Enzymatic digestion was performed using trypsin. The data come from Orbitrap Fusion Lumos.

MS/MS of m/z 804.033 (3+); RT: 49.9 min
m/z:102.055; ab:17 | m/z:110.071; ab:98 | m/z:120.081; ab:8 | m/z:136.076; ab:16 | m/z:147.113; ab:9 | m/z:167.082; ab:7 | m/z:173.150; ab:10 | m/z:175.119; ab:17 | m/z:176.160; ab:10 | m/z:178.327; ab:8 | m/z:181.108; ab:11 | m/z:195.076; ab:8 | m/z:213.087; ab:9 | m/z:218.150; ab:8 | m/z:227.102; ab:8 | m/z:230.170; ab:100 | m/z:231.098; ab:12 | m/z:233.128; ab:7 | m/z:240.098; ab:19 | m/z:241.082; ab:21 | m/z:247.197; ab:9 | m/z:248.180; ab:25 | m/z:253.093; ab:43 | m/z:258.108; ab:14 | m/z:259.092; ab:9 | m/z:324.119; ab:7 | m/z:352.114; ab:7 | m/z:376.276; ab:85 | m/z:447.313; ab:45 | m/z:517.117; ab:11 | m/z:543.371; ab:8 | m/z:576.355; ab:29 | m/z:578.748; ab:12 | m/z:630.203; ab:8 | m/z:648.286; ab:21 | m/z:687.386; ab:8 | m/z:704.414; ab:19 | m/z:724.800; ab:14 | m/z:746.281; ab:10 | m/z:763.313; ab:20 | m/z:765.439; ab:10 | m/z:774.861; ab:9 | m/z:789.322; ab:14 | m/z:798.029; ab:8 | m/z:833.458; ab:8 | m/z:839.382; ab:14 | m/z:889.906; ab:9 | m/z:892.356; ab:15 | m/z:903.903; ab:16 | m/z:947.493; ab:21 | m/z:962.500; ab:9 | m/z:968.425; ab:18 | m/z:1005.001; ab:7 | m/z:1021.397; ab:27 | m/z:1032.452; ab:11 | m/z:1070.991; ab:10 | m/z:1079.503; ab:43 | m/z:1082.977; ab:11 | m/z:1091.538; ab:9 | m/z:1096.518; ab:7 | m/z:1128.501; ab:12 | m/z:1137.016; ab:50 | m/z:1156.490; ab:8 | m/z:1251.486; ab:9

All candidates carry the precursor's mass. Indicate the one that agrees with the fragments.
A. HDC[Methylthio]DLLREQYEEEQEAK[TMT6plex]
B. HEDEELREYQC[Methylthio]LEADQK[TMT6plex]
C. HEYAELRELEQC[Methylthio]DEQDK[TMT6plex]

Chosen: A (HDC[Methylthio]DLLREQYEEEQEAK[TMT6plex]).

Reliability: 99%
What each peak is:
- 102.055: immonium E
- 110.071: immonium H
- 136.076: immonium Y
- 230.170: intact tag
- 231.098: internal-EE-CO
- 240.098: internal-EQ-H2O
- 241.082: internal-EE-H2O
- 253.093: b2+
- 258.108: internal-EQ
- 259.092: internal-EE
- 376.276: y1+
- 447.313: y2+
- 517.117: b4+
- 576.355: y3+
- 578.748: b9++
- 630.203: b5+
- 687.386: y4-NH3+
- 704.414: y4+
- 724.800: b11++
- 789.322: b12++
- 798.029: p-H2O+++
- 833.458: y5+
- 947.493: y13++
- 962.500: y6+
- 1005.001: y14++
- 1070.991: y15-NH3++
- 1079.503: y15++
- 1091.538: y7+
- 1128.501: y16-NH3++
- 1137.016: y16++
- 1156.490: b9+